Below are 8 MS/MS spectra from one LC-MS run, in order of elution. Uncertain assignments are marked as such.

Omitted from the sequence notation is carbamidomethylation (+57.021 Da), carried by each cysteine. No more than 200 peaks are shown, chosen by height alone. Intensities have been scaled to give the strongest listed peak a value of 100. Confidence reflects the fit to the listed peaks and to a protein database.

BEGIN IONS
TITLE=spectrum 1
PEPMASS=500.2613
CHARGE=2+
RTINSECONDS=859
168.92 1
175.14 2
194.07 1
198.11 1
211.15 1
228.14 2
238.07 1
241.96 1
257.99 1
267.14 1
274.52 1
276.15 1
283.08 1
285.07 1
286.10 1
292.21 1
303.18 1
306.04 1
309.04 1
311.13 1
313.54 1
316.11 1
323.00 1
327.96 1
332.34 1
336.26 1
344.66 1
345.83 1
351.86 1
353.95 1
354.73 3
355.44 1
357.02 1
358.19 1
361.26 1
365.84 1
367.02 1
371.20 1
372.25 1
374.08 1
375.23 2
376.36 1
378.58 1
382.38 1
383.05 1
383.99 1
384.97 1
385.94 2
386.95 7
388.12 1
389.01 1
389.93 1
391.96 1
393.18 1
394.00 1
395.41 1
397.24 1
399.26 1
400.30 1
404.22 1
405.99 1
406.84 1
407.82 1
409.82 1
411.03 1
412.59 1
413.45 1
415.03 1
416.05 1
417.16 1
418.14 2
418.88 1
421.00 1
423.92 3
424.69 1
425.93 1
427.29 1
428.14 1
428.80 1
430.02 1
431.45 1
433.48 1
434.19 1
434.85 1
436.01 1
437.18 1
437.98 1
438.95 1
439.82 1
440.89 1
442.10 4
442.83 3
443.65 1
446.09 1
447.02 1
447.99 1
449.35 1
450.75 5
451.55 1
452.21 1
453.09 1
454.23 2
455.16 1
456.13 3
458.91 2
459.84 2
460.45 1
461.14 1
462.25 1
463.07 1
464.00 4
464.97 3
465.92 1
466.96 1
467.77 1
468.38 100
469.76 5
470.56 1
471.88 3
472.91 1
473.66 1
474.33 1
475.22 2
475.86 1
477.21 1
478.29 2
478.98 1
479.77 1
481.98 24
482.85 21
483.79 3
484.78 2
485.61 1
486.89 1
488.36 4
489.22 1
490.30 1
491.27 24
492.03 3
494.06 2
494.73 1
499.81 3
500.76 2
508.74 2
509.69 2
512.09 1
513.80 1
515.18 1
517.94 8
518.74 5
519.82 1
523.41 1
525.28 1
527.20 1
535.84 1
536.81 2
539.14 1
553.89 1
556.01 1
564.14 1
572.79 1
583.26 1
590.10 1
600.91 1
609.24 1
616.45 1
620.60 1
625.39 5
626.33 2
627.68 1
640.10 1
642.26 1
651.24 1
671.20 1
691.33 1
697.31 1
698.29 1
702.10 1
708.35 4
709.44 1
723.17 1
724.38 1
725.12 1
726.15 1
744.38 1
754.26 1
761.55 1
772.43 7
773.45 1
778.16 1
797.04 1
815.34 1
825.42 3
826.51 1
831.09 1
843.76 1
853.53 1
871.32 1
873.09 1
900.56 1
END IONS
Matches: {"VQM[+15.9949]HANKR": 0.99}
Matched peaks: y1 175.14, y6++ 386.95, y7++ 450.75, y4 488.36, y4 iso1 489.22, prec-H2O++ 491.27, y5 625.39, y5 iso1 626.33, y6 772.43, y6 iso1 773.45, b7 825.42, b7 iso1 826.51

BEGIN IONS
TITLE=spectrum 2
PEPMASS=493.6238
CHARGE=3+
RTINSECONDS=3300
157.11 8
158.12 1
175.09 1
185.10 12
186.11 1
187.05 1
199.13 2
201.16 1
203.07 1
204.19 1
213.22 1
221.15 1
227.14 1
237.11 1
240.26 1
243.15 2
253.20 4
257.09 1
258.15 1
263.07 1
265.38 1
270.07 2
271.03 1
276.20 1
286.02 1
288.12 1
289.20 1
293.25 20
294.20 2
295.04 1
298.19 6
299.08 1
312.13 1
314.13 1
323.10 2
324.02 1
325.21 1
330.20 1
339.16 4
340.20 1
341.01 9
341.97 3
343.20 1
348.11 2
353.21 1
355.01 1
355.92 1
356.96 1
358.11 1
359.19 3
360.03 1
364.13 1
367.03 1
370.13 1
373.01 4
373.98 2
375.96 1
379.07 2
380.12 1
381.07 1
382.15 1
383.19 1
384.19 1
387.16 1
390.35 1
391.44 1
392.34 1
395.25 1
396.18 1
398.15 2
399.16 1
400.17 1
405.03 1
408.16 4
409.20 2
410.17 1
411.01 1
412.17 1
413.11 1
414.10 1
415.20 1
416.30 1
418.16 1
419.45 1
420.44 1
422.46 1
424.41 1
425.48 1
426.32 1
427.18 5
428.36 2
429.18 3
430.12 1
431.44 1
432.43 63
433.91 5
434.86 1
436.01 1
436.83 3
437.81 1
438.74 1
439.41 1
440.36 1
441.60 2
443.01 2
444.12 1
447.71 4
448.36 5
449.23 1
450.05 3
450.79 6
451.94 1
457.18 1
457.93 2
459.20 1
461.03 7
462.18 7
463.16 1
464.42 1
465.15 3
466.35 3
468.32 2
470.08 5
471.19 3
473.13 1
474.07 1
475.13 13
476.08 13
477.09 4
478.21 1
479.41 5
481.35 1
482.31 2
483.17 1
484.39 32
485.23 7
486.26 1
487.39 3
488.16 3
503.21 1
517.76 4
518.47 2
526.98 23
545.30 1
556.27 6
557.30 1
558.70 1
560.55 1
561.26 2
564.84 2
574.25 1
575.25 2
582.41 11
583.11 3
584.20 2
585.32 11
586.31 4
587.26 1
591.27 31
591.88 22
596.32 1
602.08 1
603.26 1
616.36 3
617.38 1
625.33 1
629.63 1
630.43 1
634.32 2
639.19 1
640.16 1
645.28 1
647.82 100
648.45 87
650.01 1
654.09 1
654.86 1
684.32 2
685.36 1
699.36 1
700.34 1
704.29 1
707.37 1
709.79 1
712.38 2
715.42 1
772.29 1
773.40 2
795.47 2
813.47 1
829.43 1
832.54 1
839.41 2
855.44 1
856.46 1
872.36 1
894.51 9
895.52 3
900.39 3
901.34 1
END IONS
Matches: {"ALLEEKPLPEAIR": 0.99}
Matched peaks: b2 185.10, y5++ 293.25, b3 298.19, y6-H2O++ or y6-NH3++ 341.01, y3 359.19, y3 iso1 360.03, y7++ 398.15, b4 427.18, y11+++ 432.43, b8++ 447.71, y8++ 462.18, y9++ 526.98, b5 556.27, b5 iso1 557.30, y10-H2O++ 582.41, y5 585.32, y5 iso1 586.31, y10++ 591.27, y11++ 647.82, b8 894.51, b8 iso1 895.52

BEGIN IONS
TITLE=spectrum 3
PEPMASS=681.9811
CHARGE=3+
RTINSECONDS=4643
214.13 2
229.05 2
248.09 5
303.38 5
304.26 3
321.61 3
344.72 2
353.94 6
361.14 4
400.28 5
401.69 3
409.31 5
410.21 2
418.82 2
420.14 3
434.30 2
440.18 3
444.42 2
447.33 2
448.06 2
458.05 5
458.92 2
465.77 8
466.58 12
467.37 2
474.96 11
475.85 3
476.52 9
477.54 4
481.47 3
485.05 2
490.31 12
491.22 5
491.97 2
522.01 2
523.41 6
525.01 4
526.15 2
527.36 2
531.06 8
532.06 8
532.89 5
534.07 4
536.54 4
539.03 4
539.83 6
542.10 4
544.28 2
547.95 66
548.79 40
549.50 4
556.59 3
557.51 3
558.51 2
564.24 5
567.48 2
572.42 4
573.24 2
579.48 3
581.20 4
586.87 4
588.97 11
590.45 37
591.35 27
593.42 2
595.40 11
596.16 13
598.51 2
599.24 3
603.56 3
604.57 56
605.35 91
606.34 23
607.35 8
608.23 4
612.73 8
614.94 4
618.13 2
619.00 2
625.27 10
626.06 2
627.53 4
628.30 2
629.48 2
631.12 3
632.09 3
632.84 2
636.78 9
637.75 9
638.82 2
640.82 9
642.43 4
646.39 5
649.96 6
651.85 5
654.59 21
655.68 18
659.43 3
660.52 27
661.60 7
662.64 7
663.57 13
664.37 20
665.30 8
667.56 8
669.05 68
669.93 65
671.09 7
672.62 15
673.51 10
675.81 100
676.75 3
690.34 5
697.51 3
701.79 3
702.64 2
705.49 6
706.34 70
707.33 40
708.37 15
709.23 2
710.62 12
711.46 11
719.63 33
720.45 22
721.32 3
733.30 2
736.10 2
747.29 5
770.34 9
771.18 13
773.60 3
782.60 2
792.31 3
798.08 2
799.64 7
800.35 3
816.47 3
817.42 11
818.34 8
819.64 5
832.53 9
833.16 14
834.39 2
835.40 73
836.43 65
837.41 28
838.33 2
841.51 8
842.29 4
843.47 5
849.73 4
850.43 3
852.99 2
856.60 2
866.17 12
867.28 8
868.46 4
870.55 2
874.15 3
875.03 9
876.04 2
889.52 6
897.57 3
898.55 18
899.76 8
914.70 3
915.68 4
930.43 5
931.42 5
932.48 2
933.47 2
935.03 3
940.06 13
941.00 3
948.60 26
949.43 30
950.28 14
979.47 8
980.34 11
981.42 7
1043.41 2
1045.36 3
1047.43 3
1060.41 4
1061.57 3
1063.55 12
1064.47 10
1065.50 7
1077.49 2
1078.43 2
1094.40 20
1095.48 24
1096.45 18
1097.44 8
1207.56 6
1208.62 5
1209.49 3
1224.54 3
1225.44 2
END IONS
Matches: no confident match

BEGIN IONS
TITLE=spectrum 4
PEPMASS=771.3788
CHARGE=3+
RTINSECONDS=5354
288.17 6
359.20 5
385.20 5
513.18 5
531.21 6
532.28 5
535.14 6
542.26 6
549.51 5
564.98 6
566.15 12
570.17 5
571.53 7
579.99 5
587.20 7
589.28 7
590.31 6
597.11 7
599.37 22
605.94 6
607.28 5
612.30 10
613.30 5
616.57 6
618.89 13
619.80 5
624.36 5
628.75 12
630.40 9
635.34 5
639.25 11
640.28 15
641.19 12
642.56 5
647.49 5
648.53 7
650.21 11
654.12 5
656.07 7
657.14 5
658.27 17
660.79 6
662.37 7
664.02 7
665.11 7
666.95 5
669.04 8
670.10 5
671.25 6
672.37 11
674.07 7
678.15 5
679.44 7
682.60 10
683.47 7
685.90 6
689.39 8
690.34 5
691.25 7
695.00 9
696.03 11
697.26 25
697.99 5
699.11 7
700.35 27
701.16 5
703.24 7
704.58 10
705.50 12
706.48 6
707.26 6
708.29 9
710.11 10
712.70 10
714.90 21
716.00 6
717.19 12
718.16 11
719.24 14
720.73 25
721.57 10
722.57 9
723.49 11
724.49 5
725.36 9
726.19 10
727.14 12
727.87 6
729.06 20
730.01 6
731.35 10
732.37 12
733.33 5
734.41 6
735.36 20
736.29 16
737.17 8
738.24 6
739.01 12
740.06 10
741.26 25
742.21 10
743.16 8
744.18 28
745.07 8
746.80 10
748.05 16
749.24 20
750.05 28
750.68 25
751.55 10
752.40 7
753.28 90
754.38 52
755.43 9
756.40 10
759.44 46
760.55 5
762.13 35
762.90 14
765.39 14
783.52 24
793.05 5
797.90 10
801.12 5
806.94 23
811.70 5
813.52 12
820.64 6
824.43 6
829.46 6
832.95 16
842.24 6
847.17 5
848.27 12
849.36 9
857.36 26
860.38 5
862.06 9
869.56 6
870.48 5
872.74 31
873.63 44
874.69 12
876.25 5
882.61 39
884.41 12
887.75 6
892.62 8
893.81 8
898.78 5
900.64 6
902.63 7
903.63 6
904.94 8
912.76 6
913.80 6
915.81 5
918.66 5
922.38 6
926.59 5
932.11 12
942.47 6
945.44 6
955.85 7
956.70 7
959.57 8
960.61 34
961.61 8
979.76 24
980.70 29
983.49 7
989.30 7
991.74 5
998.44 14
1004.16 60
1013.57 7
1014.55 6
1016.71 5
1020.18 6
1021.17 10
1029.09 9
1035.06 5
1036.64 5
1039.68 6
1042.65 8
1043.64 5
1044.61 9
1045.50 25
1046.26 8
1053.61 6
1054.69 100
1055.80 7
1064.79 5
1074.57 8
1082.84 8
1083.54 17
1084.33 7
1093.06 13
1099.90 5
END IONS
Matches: {"GM[+15.9949]TSGVVVGTDHAAEAITGFFTK": 0.99}
Matched peaks: y4 542.26, y5 599.37, b14++ 650.21, y6 700.35, y6 iso1 701.16, y13++ 704.58, b15++ 714.90, b16++ 750.68, y15++ 783.52, b17++ 806.94, y7 813.52, y16++ 832.95, b18++ 857.36, y17-H2O++ 873.63, y17++ 882.61, y8 884.41, y18++ 932.11, y19++ 960.61, y20++ 1004.16, y9 1013.57, y9 iso1 1014.55, y21++ 1054.69, b22++ 1083.54

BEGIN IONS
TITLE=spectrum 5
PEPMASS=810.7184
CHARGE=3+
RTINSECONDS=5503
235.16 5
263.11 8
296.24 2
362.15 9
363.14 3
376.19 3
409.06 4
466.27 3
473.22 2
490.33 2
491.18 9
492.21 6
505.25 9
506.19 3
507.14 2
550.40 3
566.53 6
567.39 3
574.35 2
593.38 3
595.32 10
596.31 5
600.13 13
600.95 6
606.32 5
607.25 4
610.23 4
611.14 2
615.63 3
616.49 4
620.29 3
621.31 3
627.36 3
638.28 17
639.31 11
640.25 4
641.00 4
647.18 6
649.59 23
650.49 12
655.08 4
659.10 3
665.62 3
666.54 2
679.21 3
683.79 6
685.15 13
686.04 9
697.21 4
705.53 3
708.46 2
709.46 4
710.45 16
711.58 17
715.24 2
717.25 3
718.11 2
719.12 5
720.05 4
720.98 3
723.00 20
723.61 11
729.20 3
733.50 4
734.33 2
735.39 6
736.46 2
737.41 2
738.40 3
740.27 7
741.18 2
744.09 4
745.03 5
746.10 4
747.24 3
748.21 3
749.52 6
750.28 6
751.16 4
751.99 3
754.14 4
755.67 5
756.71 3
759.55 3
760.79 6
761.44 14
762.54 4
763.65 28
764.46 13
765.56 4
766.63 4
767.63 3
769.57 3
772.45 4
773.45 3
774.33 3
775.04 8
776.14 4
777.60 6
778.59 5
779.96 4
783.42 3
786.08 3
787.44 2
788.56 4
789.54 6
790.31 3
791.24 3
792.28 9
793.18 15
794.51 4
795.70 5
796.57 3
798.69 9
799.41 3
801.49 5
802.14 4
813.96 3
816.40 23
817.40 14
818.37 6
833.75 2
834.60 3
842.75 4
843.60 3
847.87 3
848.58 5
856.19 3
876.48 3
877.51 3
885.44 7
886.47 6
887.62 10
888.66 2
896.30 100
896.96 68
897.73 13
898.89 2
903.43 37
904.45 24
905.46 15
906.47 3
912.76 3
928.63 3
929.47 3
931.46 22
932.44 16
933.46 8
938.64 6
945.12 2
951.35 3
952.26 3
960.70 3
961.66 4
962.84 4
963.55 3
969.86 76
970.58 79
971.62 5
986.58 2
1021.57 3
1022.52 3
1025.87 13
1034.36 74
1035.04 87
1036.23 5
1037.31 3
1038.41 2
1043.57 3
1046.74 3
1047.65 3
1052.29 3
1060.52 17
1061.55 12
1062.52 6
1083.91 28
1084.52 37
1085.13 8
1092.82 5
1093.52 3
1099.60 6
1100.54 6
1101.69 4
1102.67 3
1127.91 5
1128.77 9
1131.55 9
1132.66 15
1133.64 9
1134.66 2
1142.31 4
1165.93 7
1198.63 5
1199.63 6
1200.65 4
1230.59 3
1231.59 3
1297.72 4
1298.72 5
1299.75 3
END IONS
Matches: {"LM[+15.9949]DDTIAQVQTSGEAEKWFDK picked at isotope +2": 0.50}
Matched peaks: y5++ 362.15, b3 376.19, b4 491.18, y4 595.32, y4 iso1 596.31, y11++ 649.59, y18+++ 685.15, y19+++ or y5 723.61, y17++ 969.86, b19++ 1083.91, b10 1131.55, b20-H2O++ 1132.66

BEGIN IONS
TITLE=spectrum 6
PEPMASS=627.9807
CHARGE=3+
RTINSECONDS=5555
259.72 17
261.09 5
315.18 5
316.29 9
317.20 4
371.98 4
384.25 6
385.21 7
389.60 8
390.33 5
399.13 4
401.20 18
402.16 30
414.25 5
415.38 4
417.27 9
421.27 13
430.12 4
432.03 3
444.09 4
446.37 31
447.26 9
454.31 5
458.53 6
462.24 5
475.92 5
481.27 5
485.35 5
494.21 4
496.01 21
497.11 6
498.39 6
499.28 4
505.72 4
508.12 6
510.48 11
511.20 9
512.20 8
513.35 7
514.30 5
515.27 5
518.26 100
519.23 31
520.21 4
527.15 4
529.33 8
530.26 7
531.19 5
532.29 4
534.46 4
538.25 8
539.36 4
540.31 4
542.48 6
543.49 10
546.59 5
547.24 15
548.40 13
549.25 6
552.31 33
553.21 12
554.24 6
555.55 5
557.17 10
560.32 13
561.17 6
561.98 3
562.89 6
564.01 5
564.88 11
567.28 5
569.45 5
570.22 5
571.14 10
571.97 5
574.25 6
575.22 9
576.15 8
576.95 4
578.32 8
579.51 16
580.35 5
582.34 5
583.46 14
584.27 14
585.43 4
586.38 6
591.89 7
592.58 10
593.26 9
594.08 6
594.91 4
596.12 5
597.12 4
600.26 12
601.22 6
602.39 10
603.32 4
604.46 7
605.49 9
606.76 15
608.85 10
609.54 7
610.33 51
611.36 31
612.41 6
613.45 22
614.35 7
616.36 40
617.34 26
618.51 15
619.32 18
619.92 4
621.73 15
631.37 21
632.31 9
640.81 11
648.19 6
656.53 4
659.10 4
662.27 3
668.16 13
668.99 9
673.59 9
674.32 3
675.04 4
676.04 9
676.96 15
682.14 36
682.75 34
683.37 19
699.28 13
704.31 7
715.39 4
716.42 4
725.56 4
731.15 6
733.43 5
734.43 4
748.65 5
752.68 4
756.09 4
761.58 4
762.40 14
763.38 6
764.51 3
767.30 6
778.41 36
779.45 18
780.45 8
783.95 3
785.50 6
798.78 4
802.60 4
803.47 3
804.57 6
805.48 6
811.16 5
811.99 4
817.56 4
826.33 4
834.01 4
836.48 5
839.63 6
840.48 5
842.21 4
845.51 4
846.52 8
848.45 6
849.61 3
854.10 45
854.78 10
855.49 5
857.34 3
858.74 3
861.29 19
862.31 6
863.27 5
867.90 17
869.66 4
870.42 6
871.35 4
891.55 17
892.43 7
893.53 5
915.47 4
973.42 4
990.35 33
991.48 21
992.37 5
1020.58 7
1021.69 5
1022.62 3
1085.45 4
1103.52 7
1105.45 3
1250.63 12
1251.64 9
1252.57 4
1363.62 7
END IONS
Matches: {"YIGIDCGIVGSLN[+0.9840]KEDK": 0.45, "MNPTRYARICEMLAR": 0.10}
Another sequence also explains some of the peaks.
Matched peaks, taking the likeliest candidate: y8++ 446.37, y9++ 496.01, y10++ 552.31, b13++ 682.14, y8 891.55, y9 990.35, y10 1103.52, b13 1363.62

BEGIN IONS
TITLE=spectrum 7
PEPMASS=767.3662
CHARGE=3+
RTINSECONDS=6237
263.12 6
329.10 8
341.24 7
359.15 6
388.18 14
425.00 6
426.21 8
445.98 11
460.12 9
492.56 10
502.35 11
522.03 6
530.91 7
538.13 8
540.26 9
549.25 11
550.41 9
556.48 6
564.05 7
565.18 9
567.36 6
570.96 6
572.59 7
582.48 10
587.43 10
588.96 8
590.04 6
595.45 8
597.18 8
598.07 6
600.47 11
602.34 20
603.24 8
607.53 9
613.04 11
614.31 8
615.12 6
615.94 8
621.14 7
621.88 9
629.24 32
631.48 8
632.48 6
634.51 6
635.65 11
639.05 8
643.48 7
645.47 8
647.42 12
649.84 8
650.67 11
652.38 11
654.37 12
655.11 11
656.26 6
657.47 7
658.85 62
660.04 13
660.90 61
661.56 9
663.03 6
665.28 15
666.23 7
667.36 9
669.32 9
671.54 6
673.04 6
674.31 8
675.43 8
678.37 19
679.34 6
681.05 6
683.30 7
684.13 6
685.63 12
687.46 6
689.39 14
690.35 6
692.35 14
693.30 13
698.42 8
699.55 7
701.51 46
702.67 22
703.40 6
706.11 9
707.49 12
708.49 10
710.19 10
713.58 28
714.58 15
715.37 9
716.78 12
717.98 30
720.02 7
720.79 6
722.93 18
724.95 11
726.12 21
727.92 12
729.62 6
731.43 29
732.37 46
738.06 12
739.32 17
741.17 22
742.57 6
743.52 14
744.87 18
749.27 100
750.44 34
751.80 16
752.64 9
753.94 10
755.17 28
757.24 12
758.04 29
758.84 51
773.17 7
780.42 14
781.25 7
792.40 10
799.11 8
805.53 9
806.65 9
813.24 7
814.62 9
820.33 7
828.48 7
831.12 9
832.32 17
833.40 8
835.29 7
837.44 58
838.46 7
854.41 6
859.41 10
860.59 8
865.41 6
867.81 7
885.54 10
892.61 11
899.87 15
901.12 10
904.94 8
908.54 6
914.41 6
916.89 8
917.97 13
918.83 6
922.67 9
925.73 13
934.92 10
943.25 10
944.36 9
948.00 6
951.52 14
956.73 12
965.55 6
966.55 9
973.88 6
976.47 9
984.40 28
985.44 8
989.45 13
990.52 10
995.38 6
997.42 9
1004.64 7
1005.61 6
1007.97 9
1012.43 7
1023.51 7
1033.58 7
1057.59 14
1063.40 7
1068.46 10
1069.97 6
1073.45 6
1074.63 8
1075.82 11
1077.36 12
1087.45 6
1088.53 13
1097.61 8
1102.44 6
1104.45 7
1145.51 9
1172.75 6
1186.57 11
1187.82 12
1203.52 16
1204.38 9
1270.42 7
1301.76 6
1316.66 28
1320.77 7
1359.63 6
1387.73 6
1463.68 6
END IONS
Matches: {"FAGTEGGNAIADVLFGDYNPSGK": 0.99}
Matched peaks: y4 388.18, y5 502.35, b13++ or b7-H2O 602.34, b14++ 658.85, y6 665.28, y6 iso1 666.23, b15++ 732.37, y7 780.42, y7 iso1 781.25, y8 837.44, y8 iso1 838.46, y9 984.40, y9 iso1 985.44, b11 989.45, y22++ or b22++ 1077.36, y10 1097.61, b12 1104.45, b13 1203.52, b13 iso1 1204.38, b14 1316.66, b15 1463.68

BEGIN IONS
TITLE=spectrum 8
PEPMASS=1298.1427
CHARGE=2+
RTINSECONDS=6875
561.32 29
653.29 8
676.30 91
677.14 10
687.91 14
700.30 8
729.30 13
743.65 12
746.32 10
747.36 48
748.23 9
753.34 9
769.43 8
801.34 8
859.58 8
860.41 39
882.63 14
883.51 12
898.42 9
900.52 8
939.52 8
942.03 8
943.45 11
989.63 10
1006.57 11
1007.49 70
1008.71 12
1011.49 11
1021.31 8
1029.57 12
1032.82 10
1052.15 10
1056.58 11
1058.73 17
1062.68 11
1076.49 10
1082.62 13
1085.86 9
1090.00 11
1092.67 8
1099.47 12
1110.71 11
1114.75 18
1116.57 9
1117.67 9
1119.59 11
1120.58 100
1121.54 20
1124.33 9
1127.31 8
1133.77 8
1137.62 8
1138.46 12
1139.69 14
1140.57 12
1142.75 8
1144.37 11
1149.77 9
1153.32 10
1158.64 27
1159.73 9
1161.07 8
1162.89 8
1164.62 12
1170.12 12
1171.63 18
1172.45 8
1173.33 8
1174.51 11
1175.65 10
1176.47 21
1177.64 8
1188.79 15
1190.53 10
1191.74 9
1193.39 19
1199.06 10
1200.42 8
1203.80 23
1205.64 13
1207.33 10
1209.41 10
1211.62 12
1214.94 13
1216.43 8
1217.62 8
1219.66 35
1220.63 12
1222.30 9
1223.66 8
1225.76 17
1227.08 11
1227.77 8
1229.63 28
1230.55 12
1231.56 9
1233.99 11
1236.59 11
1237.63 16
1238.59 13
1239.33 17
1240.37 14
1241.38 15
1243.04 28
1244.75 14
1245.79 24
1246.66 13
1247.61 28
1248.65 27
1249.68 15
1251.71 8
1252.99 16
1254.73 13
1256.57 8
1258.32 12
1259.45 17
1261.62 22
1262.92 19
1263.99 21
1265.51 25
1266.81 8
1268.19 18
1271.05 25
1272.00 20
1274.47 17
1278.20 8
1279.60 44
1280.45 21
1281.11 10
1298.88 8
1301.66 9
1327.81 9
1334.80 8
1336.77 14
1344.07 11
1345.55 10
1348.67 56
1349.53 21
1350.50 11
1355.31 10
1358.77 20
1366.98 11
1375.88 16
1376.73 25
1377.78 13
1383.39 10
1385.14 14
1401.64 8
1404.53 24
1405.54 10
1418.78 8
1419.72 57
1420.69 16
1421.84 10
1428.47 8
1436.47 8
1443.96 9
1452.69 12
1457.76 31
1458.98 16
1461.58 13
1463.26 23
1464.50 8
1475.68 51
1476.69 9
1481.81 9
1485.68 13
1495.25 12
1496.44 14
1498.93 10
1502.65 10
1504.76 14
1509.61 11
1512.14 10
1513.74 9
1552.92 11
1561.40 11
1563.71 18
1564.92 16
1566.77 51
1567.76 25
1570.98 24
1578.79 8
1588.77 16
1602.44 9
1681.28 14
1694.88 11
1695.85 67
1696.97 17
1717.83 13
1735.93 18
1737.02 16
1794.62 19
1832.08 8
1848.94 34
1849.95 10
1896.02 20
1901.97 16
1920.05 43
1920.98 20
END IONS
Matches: {"LDIATGETVEFAEVLM[+15.9949]IAN[+0.9840]GEEVK": 0.95}
Matched peaks: y5 561.32, y6 676.30, y6 iso1 677.14, b7 700.30, y7-H2O 729.30, y7 747.36, y7 iso1 748.23, b8 801.34, y8 860.41, b9 900.52, y9 1007.49, b10-H2O 1011.49, b10 1029.57, y10 1120.58, y10 iso1 1121.54, b11-H2O 1158.64, b11-H2O iso1 1159.73, y11 1219.66, y11 iso1 1220.63, b12-H2O 1229.63, b12-H2O iso1 1230.55, b12 1247.61, b12 iso1 1248.65, y12 1348.67, y12 iso1 1349.53, b13 1376.73, b13 iso1 1377.78, y13 1419.72, y13 iso1 1420.69, b14-H2O 1457.76, b14 1475.68, b14 iso1 1476.69, y14 1566.77, y14 iso1 1567.76, b15 1588.77, y15 1695.85, y15 iso1 1696.97, b16-H2O 1717.83, b16 1735.93, b16 iso1 1737.02, b17 1848.94, b17 iso1 1849.95, y17 1896.02, b18-H2O 1901.97, b18 1920.05, b18 iso1 1920.98

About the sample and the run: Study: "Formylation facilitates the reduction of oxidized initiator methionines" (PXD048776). Sample: Escherichia coli. Experimental condition: method: C18 nanoLC, Orbitrap Fusion Lumos, positive mode, DDA CID. Digestion was done with trypsin. Ion dissociation was performed by CID. Fragment tolerance: 0.5 m/z.